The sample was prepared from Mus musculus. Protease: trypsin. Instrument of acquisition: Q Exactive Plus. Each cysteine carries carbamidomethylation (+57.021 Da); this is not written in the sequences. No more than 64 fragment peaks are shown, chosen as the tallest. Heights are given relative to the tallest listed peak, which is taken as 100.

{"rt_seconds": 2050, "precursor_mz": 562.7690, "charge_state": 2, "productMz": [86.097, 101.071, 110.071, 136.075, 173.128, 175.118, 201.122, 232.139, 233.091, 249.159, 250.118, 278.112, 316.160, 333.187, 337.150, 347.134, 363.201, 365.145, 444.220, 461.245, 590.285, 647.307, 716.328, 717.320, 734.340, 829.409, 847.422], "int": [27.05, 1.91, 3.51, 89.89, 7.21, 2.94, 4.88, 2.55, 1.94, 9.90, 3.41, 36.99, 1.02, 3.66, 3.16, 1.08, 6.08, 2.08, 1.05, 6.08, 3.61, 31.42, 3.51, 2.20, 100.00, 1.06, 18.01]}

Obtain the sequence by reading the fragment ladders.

The 2+ precursor at m/z 562.7690 corresponds to a neutral mass of 1123.523 Da.

y series, C-terminal end first, starting from the mass of water plus a proton (19.018):
y1 175.118: +156.100 = R
y2 232.139: +57.021 = G
y3 333.187: +101.048 = T
y4 461.245: +128.058 = Q
y5 590.285: +129.040 = E
y6 647.307: +57.022 = G
y7 734.340: +87.033 = S
y8 847.422: +113.082 = L/I
Final y -> MH+: 277.11 = a gap (could be N + Y, in either order)

These singly charged ions give only part of the sequence: [277.11]LSGEQTGR. L = Leu or Ile.

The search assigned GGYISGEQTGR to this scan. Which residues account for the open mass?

277.11: GGY, 277.106 by calculation
Peptide mass: 1123.526 Da (calculated).

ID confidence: very strong, 99%
Peak identities:
| m/z | ion |
|---|---|
| 86.097 | imm L/I |
| 101.071 | imm Q |
| 136.075 | imm Y |
| 173.128 | internal IS-CO |
| 175.118 | y1 |
| 201.122 | internal IS |
| 232.139 | y2 |
| 250.118 | a3 |
| 278.112 | b3 |
| 316.160 | y3-NH3 |
| 333.187 | y3 |
| 444.220 | y4-NH3 |
| 461.245 | y4 |
| 590.285 | y5 |
| 647.307 | y6 |
| 716.328 | y7-H2O |
| 717.320 | y7-NH3 |
| 734.340 | y7 |
| 829.409 | y8-H2O |
| 847.422 | y8 |